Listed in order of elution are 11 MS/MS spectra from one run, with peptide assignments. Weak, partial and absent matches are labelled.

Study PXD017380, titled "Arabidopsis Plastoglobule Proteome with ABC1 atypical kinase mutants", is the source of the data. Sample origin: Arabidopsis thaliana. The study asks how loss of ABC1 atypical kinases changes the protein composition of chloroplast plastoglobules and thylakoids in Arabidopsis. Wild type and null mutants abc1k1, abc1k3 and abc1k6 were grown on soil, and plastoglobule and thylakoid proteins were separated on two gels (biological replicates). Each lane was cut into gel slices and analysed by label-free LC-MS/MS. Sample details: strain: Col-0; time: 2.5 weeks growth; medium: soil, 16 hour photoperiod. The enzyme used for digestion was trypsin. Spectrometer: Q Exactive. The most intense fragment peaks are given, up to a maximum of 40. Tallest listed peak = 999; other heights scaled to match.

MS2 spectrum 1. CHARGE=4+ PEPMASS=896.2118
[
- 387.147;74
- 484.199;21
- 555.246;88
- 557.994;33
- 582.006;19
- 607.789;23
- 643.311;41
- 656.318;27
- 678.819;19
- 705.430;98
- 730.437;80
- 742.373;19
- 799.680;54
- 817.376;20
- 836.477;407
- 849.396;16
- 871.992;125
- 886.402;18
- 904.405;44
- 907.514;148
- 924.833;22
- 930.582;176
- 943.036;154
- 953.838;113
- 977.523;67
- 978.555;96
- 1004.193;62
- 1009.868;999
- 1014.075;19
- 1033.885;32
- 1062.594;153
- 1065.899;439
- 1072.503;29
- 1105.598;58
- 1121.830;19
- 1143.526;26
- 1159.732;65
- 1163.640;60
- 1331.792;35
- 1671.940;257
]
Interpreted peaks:
- y32+++, 1009.868
- y34+++, 1065.899
- y17++, 836.477
- y17+, 1671.940
- y9+, 930.582
- y20++, 943.036
- y23++, 1062.594
- y19++, 907.514
- y18++, 871.992
- y30+++, 953.838
- y7+, 705.430
- y21++, 978.555
- b6+, 555.246
- y15++, 730.437
- b4+, 387.147
- y31+++, 977.523
- y11+, 1159.732
- y25++, 1163.640
- y13+, 1331.792
- y17+++, 557.994
- y29+++, 924.833
- b5+, 484.199
- y22++, 1014.075
- b18++, 849.396
Top hit: AAEDPAPASSSSK[Carbamidomethyl]DSPAAAAAPDGATATKPKPPPIGPK - 65%; alternatively something unlisted - 35%
Observed mass: 3580.818 Da

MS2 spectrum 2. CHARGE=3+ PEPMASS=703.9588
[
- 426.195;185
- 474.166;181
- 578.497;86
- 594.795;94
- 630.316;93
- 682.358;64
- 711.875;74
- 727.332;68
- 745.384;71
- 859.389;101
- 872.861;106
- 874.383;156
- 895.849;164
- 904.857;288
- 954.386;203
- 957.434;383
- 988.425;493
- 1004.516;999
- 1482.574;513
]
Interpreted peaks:
- b11+, 1482.574
- b8+, 988.425
- b15++, 904.857
- b16++, 954.386
- b15-H2O++, 895.849
- b7+, 874.383
- b5+, 630.316
Top hit: KKDEEEDNW[Dioxidation]EM[Oxidation]PGGDVPS - 35%; alternatively KKDEEEDNW[Dioxidation]EMP[Oxidation]GGDVPS - 5%; alternatively something unlisted - 60%
Observed mass: 2108.855 Da

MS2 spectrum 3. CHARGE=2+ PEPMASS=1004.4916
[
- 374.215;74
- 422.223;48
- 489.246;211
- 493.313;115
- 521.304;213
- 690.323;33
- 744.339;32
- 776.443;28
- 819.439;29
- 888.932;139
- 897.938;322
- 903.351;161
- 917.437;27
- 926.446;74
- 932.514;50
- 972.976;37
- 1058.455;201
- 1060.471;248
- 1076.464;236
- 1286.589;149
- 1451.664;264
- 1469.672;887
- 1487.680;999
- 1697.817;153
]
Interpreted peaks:
- y15+, 1487.680
- y15-H2O+, 1469.672
- y18++, 897.938
- y10+, 1076.464
- b6+, 521.304
- y4+, 489.246
- y10-H2O+, 1058.455
- y17+, 1697.817
- y18-H2O++, 888.932
- a6+, 493.313
- y3+, 374.215
- y19++, 926.446
- b11+, 932.514
- y6+, 690.323
- y15++, 744.339
- b10+, 819.439
- y19-H2O++, 917.437
Top hit: VGGPPLPSGGLP[Oxidation]GTDNSDQAR - 35%; alternatively something unlisted - 65%
Observed mass: 2006.969 Da

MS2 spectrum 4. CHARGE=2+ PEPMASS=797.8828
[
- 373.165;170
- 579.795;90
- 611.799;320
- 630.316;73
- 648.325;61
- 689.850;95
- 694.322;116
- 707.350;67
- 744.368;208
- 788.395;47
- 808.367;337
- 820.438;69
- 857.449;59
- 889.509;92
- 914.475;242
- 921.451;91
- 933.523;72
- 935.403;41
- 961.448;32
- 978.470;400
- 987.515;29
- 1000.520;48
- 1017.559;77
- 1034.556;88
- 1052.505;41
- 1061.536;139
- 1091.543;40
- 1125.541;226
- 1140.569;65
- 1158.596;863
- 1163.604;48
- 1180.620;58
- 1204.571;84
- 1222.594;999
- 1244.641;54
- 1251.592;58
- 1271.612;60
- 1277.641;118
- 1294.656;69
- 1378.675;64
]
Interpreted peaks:
- y11+, 1222.594
- y11-CH4SO+, 1158.596
- y9+, 978.470
- y7+, 808.367
- y11++, 611.799
- y9-CH4SO+, 914.475
- y10+, 1125.541
- y7-CH4SO+, 744.368
- y10-CH4SO+, 1061.536
- y6+, 694.322
- y12++, 689.850
- y8+, 921.451
- y11-H2O+, 1204.571
- y12+, 1378.675
- y8-CH4SO+, 857.449
- y9-NH3+, 961.448
Top hit: TDK[Formyl]PFGINGSM[Oxidation]DLR - 75%; alternatively [Formyl]-TDKPFGINGSM[Oxidation]DLR - 10%; alternatively something unlisted - 15%
Observed mass: 1593.751 Da

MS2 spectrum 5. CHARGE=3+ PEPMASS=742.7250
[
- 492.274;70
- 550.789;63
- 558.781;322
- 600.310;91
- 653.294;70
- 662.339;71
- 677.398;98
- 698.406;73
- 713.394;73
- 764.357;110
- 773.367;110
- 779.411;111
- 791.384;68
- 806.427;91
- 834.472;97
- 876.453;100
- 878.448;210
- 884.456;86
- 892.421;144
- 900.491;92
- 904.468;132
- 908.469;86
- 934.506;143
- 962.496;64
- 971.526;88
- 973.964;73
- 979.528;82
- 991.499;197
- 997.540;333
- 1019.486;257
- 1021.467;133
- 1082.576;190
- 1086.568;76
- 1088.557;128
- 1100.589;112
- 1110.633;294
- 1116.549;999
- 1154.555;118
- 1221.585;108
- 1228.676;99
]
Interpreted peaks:
- y10+, 1116.549
- b8+, 997.540
- y10++, 558.781
- b9+, 1110.633
- y9+, 1019.486
- y8+, 904.468
- y7-H2O+, 773.367
- b7+, 834.472
- b8-H2O+, 979.528
- y6+, 662.339
- y7+, 791.384
Top hit: KKFETLSYLPDLT[Formyl]DSELAK - 35%; alternatively something unlisted - 65%
Observed mass: 2225.153 Da

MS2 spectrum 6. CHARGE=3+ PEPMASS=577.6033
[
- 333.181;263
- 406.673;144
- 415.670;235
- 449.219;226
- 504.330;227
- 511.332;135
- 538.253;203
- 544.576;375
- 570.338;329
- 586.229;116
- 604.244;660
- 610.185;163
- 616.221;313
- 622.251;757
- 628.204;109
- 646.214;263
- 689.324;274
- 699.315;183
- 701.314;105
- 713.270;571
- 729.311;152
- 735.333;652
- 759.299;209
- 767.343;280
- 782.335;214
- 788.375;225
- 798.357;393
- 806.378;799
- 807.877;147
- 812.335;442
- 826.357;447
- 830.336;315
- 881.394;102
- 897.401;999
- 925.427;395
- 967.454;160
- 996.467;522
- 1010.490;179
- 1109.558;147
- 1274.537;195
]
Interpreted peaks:
- y7+, 806.378
- y5+, 622.251
- y5-H2O+, 604.244
- y6+, 735.333
- b9+, 996.467
- b7+, 812.335
- b8+, 925.427
- y3+, 333.181
- y7-H2O+, 788.375
- y11+, 1274.537
- b10+, 1109.558
Top hit: VPFISEDIALEC[Carbamidomethyl]EGK, carrying an aluminium ion in place of three protons (+23.958 Da) at an undetermined site - 40%; alternatively something unlisted - 60%
Observed mass: 1729.788 Da

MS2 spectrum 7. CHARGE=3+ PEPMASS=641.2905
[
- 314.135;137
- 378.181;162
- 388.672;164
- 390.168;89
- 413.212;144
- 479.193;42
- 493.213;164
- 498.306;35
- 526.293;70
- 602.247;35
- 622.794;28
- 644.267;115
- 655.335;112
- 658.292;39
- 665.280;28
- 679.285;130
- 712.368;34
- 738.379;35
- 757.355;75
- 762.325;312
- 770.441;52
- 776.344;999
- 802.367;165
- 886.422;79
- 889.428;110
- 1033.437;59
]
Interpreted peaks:
- y6+, 776.344
- y4+, 493.213
- y6++, 388.672
- y3+, 378.181
- internal PTD, 314.135
- y5+, 679.285
- b6+, 644.267
- y7+, 889.428
- internal LEM[Oxidation], 390.168
- b7+, 757.355
- b9+, 1033.437
Top hit: AC[Carbamidomethyl]PTDVLEM[Oxidation]IPWDGC[Propionamide]K - 40%; alternatively something unlisted - 60%
Observed mass: 1920.850 Da

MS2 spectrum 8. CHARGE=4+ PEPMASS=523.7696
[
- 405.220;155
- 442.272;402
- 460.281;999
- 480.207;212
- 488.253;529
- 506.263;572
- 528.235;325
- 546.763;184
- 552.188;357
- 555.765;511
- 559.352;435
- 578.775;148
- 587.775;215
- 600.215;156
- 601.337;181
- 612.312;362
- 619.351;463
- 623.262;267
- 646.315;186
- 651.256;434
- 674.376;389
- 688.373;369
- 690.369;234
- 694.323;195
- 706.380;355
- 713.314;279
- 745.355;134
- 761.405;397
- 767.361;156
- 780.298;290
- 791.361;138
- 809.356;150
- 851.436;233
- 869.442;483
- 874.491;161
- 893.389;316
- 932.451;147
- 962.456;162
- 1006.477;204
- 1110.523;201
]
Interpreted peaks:
- y4+, 460.281
- b4+, 506.263
- b4-H2O+, 488.253
- y10++, 555.765
- b7+, 869.442
- b5+, 619.351
- y5+, 559.352
- internal PD[Cation:Al]LSDV, 651.256
- y4-H2O+, 442.272
- y7+, 761.405
- y6+, 674.376
- b6-H2O+, 688.373
- y11++, 612.312
- internal PD[Cation:Al]LSD, 552.188
- b6+, 706.380
- b7-H2O+, 851.436
- y10+, 1110.523
- y10-H2O++, 546.763
- b5-H2O+, 601.337
- y8+, 874.491
- b13++, 767.361
- b3+, 405.220
Top hit: KFETLSYLPDLSDVELAK with an aluminium ion in place of three protons (+23.958 Da) (unlocalised) - 90%
Observed mass: 2091.049 Da

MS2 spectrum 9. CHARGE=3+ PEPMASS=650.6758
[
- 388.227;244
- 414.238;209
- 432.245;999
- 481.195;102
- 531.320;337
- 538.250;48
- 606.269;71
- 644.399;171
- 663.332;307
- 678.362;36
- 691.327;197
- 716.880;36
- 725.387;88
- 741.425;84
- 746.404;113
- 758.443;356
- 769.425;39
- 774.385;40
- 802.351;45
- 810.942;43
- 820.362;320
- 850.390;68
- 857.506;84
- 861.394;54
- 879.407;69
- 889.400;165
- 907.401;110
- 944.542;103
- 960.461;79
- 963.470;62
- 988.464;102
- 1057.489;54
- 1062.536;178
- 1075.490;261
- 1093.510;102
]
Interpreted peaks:
- y4+, 432.245
- y7+, 758.443
- y5+, 531.320
- b7+, 820.362
- a6+, 663.332
- b10-H2O+, 1075.490
- y4-H2O+, 414.238
- b6+, 691.327
- y6+, 644.399
- b8-H2O+, 889.400
- b8+, 907.401
- y9+, 944.542
- b10+, 1093.510
- b9-H2O+, 988.464
- b4+, 481.195
- y8+, 857.506
- y7-NH3+, 741.425
- a8+, 879.407
- b7-H2O+, 802.351
- y13-NH3++, 678.362
Top hit: DVIEPLESVSVNLVPTSK, carrying an aluminium ion in place of three protons (+23.958 Da) at an undetermined site - 90%
Protein: PsbP-like protein 1, chloroplastic (PPL1, P82538); Protein positions: 113-130; Protein's organism: Arabidopsis thaliana; Observed mass: 1949.006 Da

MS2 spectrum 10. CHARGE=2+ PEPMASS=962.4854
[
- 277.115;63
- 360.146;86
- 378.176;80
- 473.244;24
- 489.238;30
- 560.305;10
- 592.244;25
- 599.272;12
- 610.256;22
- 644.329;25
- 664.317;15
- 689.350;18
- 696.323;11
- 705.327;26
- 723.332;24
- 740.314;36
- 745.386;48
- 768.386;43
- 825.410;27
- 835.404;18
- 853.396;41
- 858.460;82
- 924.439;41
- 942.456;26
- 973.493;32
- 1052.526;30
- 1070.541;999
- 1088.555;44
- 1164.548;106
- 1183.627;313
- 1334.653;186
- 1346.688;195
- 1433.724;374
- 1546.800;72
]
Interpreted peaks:
- y10+, 1070.541
- y13+, 1433.724
- y11+, 1183.627
- y12+, 1346.688
- y8+, 858.460
- y14+, 1546.800
- y7+, 745.386
- y9+, 973.493
- internal YLPD, 489.238
- y10-H2O+, 1052.526
- y6+, 644.329
- b6-H2O+, 723.332
- b4-H2O+, 473.244
Top hit: FETLSYLPDLTD[Dehydrated]SELAK - 50%; alternatively FETLSYLPDLTDS[Dehydrated]ELAK - 15%; alternatively FETLSYLPDLTDSE[Dehydrated]LAK - 15%; alternatively something unlisted - 20%
Observed mass: 1922.956 Da

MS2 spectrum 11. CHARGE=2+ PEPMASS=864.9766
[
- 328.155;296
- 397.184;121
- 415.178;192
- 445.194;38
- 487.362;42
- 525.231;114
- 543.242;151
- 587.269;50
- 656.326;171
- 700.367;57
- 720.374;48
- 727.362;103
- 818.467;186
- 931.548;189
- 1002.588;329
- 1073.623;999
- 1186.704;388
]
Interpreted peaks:
- y10+, 1073.623
- y11+, 1186.704
- y9+, 1002.588
- b3+, 328.155
- b4+, 415.178
- y8+, 931.548
- y7+, 818.467
- b6+, 656.326
- b5+, 543.242
- b5-H2O+, 525.231
- b7+, 727.362
- y4+, 487.362
- internal LSED, 445.194
Top hit: [Formyl]-ALDSQIAALSEDIVKK - 85%; alternatively something unlisted - 15%
Mods: formylation on the N-terminus; Calculated mass: 1727.9305 Da; Observed mass: 1727.939 Da; Stretches of unproven order: A1-D3, S10-D12, I13-K16